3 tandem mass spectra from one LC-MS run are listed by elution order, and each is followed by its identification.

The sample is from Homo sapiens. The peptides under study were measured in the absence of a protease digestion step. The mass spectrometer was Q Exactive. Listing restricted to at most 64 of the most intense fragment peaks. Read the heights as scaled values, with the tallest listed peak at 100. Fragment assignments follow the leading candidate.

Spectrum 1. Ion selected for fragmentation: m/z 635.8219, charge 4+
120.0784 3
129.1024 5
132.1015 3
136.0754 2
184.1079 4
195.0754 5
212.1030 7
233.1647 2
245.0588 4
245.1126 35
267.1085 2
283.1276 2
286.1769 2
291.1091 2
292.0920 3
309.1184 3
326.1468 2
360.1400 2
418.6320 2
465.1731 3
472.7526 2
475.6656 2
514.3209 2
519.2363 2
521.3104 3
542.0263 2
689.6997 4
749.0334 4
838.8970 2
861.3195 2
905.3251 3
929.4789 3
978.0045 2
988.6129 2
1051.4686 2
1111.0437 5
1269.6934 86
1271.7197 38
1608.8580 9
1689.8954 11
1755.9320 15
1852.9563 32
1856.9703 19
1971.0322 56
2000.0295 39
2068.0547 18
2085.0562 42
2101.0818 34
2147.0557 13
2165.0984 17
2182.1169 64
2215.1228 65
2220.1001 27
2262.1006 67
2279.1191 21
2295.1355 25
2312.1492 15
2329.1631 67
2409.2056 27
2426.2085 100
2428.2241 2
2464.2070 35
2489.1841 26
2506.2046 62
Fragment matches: [(245.1126, "y2+"), (360.1400, "y3+"), (1689.8954, "y14+"), (1852.9563, "y15+"), (2000.0295, "y16+"), (2101.0818, "y17+"), (2215.1228, "y18+"), (2329.1631, "y19+"), (2426.2085, "y20+"), (212.1030, "b2+"), (326.1468, "b3+"), (2312.1492, "y19-NH3+"), (2409.2056, "y20-NH3+"), (195.0754, "b2-NH3+"), (309.1184, "b3-NH3+"), (2279.1191, "b19-NH3+"), (184.1079, "a2+"), (120.0784, "imm. F"), (136.0754, "imm. Y")]
Shortlist:
1) NPNNTFYATKRLIGRRYDDPE (confidence 90%)

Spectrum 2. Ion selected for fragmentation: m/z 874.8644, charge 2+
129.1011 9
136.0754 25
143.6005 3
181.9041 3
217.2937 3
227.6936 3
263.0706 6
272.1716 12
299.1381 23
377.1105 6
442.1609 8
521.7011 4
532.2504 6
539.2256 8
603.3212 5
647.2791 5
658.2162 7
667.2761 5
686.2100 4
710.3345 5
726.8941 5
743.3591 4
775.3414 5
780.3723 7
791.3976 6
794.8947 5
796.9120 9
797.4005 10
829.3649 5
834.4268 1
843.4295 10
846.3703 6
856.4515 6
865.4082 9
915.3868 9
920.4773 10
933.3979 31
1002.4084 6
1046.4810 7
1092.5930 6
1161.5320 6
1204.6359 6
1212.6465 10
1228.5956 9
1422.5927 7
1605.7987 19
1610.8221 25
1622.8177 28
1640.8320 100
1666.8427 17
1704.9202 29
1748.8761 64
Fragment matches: [(532.2504, "y4+"), (647.2791, "y5+"), (775.3414, "y6+"), (846.3703, "y7+"), (933.3979, "y8+"), (1046.4810, "y9+"), (1422.5927, "y12+"), (442.1609, "b3+"), (915.3868, "y8-H2O+"), (686.2100, "b5-NH3+"), (299.1381, "a2+"), (377.1105, "internal DM[+15.9949]N"), (136.0754, "imm. Y")]
Shortlist:
1) YYDM[+15.9949]NLSAQDHQTF (confidence 99%)

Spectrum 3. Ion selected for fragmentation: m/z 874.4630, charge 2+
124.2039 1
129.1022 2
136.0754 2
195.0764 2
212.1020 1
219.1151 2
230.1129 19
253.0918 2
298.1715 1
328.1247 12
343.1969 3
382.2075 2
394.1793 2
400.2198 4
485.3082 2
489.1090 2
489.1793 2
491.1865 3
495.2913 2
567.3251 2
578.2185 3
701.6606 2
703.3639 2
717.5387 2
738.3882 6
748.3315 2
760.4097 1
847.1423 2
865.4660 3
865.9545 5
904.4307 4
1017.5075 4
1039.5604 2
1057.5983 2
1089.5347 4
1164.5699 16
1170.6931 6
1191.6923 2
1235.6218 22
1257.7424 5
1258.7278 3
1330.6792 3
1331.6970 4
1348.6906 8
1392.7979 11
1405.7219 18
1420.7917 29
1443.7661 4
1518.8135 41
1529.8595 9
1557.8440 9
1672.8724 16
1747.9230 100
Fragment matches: [(328.1247, "y3+"), (491.1865, "y4+"), (578.2185, "y5+"), (748.3315, "y7+"), (904.4307, "y8+"), (1017.5075, "y9+"), (1164.5699, "y10+"), (1235.6218, "y11+"), (1348.6906, "y12+"), (1405.7219, "y13+"), (703.3639, "y13++"), (1518.8135, "y14+"), (230.1129, "b2+"), (343.1969, "b3+"), (400.2198, "b4+"), (1057.5983, "b10+"), (1170.6931, "b11+"), (1257.7424, "b12+"), (1420.7917, "b13+"), (1557.8440, "b14+"), (1672.8724, "b15+"), (1330.6792, "y12-H2O+"), (1331.6970, "y12-NH3+"), (212.1020, "b2-H2O+"), (382.2075, "b4-H2O+"), (495.2913, "b5-H2O+"), (1392.7979, "a13+"), (1529.8595, "a14+"), (865.4660, "precursor-H2O++"), (865.9545, "precursor-NH3++"), (253.0918, "internal HD"), (136.0754, "imm. Y")]
Shortlist:
1) TQLGLAFLRGLSYHDG (confidence 99%)